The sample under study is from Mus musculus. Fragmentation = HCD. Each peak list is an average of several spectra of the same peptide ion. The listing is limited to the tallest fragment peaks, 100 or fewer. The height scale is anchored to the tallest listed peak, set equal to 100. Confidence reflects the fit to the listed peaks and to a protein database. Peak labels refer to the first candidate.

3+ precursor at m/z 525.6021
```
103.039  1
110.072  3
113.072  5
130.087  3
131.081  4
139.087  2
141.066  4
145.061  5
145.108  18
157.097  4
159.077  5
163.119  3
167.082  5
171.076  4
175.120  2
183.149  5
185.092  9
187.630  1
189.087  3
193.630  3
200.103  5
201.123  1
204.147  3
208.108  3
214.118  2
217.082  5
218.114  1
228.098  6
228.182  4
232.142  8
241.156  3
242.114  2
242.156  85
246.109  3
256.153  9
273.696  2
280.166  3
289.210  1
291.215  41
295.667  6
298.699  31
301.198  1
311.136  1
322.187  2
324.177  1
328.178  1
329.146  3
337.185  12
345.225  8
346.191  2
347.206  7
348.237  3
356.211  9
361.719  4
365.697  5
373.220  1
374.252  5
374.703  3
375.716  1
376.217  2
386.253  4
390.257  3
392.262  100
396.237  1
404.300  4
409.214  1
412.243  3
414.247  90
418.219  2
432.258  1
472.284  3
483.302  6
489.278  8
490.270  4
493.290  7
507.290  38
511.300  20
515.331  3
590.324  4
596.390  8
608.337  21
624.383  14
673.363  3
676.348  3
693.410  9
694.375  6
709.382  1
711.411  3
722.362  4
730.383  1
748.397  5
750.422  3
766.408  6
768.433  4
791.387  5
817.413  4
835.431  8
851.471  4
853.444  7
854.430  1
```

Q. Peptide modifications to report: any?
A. Yes. What should be reported: an iTRAQ 4-plex tag on the N-terminus, phosphorylation on S3 and an iTRAQ 4-plex tag on K12.

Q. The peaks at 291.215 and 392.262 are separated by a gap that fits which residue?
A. Taking the difference yields 101.047, in agreement with threonine (T), residue mass 101.048.

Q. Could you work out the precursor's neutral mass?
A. Mass (neutral) 1573.784 Da, computed as (m/z − 1.00728) × 3.

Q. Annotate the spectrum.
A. y1 +K(+144.10) 291.22, y2 +T 392.26, y3 +D 507.29, y4 +T 608.34, y5 +T 709.38, y6 +G 766.41, y7 +S 853.44, b1 +(+144.10)-S 232.14, b2 +L 345.23, b5 +S(+79.97)PL 722.36, y2-H2O 374.25, y2-H2O 2+ 187.63, y3-H2O 489.28, y4-H2O 590.32, y4-H2O 2+ 295.67, y5-H2O 2+ 346.19, y6-H2O 748.40, y6-H2O 2+ 374.70, y7-H2O 835.43, y7-H2O 2+ 418.22, b3-H3PO4 414.25, b4-H3PO4 511.30, b5-H3PO4 624.38, b6-H3PO4 711.41, b6-H2O 791.39, b7-H3PO4 768.43, a1 204.15, a5 694.38, int. GT-CO 131.08, int. GT-H2O 141.07, int. SG 145.06, int. GT 159.08, int. TD-CO 189.09, int. LS 201.12, int. TD 217.08, int. SGT-H2O 228.10, int. SGT 246.11, tag ion 145.11

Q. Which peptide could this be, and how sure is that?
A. (+144.10)-SLS(+79.97)PLSGTTDTK(+144.10) (99%)

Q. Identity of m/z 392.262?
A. The ion at m/z 392.262 is y2, corresponding to the last 2 residues (TK), charge 1+.

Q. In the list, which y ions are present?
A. y1, y2, y3, y4, y5, y6 and y7.

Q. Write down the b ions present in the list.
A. b1, b2 and b5.

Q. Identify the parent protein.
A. Apoptotic chromatin condensation inducer in the nucleus (Acin1, Q9JIX8), residues 477 to 488.